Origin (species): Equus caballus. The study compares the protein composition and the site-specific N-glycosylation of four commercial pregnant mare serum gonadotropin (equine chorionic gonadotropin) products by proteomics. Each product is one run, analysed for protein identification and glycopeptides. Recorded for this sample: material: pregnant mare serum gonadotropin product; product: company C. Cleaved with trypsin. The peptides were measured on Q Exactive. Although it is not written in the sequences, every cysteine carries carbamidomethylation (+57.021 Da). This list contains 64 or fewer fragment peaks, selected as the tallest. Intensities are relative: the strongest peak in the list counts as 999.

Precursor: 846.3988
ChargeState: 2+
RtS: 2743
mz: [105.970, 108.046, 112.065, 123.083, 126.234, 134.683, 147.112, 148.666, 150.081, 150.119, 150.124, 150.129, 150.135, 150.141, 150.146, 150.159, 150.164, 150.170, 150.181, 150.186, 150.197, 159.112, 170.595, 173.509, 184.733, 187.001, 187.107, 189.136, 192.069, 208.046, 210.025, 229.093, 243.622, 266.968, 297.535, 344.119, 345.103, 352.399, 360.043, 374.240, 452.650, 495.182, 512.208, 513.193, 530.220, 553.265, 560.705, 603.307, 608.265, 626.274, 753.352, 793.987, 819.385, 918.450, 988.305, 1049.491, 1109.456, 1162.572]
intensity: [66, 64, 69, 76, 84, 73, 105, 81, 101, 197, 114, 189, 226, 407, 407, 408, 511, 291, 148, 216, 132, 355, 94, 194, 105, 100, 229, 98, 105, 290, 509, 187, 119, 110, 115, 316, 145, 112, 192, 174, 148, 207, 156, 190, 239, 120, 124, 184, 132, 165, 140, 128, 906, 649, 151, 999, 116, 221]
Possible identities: {"SVNNDIMVTDNDGAVK": "confident, 99%"}
Theoretical neutral mass: 1690.7832 Da
Precursor mass error: -0.1 ppm
Intensity explained: 41%
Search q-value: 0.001
Order not fixed by the main ion series: S1-V2, N3-D5, T9-D10, N11-D12, G13-V15
Peaks accounted for: 147.112 = y(1), 374.240 = y(4), 603.307 = y(6), 819.385 = y(8), 918.450 = y(9), 1049.491 = y(10), 1162.572 = y(11), 753.352 = y(14)^2+, 187.107 = b(2), 530.220 = b(5), 512.208 = b(5)-H2O, 513.193 = b(5)-NH3, 626.274 = b(6)-NH3, 159.112 = a(2), 344.119 = int(NND), 345.103 = int(DND)